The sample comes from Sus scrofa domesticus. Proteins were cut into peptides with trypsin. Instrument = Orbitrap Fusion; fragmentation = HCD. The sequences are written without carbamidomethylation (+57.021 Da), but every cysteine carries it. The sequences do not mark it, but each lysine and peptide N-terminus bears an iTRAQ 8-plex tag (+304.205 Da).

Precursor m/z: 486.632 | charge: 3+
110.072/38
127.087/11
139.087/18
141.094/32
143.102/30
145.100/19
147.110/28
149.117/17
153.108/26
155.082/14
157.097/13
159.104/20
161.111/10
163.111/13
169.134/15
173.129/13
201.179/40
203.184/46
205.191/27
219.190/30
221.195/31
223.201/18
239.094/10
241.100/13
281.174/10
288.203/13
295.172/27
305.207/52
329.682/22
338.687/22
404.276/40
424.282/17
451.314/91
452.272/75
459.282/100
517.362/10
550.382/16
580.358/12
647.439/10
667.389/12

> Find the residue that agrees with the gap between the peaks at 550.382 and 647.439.
Taking the difference yields 97.057, in agreement with proline (P), residue mass 97.053.

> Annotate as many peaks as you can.
451.314 y1; 550.382 y2; 647.439 y3; 459.282 b2

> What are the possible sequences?
PGPPTGPVK
ID confidence: 98%

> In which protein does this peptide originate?
Titin (A0A480SN35), residues 17016 to 17024; number of other genes with the same peptide: 19.